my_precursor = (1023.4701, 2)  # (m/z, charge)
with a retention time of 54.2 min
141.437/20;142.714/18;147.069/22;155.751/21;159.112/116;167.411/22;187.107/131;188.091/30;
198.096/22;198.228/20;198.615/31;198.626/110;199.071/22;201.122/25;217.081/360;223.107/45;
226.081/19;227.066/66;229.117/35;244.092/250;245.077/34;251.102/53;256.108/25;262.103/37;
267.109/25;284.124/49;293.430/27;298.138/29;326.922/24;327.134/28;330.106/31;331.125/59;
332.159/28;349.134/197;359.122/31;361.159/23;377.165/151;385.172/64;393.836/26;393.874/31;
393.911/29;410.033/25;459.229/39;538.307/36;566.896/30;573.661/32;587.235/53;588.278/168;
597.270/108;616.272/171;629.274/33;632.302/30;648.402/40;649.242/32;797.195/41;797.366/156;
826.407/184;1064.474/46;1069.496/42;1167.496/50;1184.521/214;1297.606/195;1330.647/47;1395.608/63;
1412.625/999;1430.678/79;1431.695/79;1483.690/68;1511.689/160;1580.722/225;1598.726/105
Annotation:
ion	m/z
y2	262.10
y3	349.13
y13	1430.68
b2	251.10
b5	616.27
b7	826.41
b9	1069.50
b10	1184.52
b11	1297.61
b12	1412.63
b13	1511.69
b14	1598.73
y2-H2O	244.09
y2-NH3	245.08
y3-H2O	331.13
b3-H2O	332.16
b10-NH3	1167.50
b12-NH3	1395.61
b14-H2O	1580.72
a2	223.11
a5	588.28
int(SV-CO)	159.11
int(SV)	187.11
int(SE-H2O)	199.07
int(VE-CO)	201.12
int(SE)	217.08
int(VE)	229.12
int(EH)	267.11
int(NED)	359.12
Proposed sequence: YSVEHPINEDLDVSVSEN - firm, 99%
Formula: C87H132N22O35 | Mass error: +1.5 ppm | Backbone bonds with an ion: 11 of 17 | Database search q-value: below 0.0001 | Neutral mass: 2044.926 Da

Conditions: In terms of species, the sample is from Schistosoma mansoni. Sample conditions: material: esophageal fragment of adult worm; time: adult, 45 days after mouse infection. Digest: trypsin. Data were collected on Q Exactive HF.